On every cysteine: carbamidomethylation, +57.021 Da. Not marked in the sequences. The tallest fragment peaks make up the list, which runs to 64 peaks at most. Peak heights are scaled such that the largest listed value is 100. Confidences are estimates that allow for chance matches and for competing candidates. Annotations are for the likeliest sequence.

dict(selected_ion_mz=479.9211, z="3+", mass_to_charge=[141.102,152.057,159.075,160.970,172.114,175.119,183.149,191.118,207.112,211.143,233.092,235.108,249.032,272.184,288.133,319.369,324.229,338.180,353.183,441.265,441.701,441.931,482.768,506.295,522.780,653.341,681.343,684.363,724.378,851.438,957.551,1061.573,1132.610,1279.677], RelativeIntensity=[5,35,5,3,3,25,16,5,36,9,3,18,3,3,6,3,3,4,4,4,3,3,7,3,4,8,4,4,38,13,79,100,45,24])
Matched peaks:
- 175.119: y1 +R
- 851.438: y6
- 482.768: y7++ +L
- 1061.573: y8 +P
- 1132.610: y9 +A
- 1279.677: y10 +F
- 159.075: b2 +AS
- 522.780: y8-NH3++
- 288.133: b3-H2O
- 183.149: internal-PL-CO
- 207.112: internal-SF-CO
- 211.143: internal-PL
- 235.108: internal-SF
- 324.229: internal-PLI
Hits:
1. ASFAPLIEDYRR - 0.99
Modifications: none; Chemical formula: C65H100N18O19; Theoretical neutral mass: 1436.7412 Da; Precursor error: +0.2 ppm; Bond coverage: 6 of 11; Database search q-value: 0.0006; From protein: Nuclear anchorage protein 1 (anc-1, Q9N4M4); Location: 1245-1256; Organism: Caenorhabditis elegans; Measured neutral mass: 1436.741 Da; Stretches of unproven order: A1-S2, I7-R11

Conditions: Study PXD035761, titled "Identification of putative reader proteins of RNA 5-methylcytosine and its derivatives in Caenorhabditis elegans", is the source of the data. Sample species: Caenorhabditis elegans. Recorded for this sample: material: whole worm lysate, RNA bait pulldown; time: gravid adult; medium: NGM plates with E. coli HB101. The digestion used trypsin. Instrument used: Q Exactive. The peak lists were processed by MaxQuant, which moves fragments of known charge to their 1+ m/z.